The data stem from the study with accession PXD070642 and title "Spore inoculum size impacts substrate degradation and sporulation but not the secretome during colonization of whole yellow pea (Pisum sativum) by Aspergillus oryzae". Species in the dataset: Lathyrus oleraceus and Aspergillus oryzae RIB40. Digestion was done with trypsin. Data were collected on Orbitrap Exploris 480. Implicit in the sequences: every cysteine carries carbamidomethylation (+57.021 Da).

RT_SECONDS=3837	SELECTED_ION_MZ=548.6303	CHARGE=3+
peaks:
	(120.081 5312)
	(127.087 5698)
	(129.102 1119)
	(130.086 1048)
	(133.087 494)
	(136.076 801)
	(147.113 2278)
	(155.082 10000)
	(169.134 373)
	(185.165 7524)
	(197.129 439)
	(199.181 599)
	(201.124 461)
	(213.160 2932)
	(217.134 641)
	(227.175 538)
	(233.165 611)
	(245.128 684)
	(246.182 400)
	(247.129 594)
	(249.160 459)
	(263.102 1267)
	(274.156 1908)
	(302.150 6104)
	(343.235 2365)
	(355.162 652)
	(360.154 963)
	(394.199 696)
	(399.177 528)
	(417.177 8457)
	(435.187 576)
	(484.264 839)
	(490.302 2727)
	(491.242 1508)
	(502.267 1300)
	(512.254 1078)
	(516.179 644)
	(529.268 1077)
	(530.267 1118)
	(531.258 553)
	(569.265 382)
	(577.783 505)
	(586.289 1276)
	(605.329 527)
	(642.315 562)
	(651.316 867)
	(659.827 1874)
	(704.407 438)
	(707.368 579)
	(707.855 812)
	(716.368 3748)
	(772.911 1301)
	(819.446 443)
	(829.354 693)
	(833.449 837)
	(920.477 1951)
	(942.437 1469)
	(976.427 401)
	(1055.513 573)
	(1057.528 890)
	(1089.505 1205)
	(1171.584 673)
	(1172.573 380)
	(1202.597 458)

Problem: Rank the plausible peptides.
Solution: VLLFNHSEVDFPVK
How sure: almost certain
Competing matches: none in contention

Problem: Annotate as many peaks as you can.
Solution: imm. F (120.08) | y(1)-H2O (129.10) | y(1)-NH3 (130.09) | y(1) (147.11) | int PV-CO (169.13) | a(2) (185.17) | int PV (197.13) | int LL-CO (199.18) | b(2) (213.16) | int FP-CO (217.13) | int LL (227.18) | int FP (245.13) | y(2) (246.18) | int DF (263.10) | y(3) (343.24) | int DFP (360.15) | int FNH (399.18) | y(4) (490.30) | y(9)^2 (529.27) | y(10)-NH3^2 (577.78) | y(10)^2 (586.29) | y(5) (605.33) | b(11)-H2O^2 (642.32) | y(11)-NH3^2 (651.32) | y(11)^2 (659.83) | y(6) (704.41) | y(12)-H2O^2 (707.37) | y(12)-NH3^2 (707.86) | y(12)^2 (716.37) | y(13)^2 (772.91) | y(7) (833.45) | y(8) (920.48) | y(9) (1057.53) | y(10) (1171.58)

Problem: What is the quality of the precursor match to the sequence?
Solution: Since the calculated m/z is 548.6312, the error works out to -1.7 ppm.

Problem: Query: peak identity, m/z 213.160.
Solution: m/z 213.160 is due to b(2), that is, the first 2 residues (VL), charge 1+.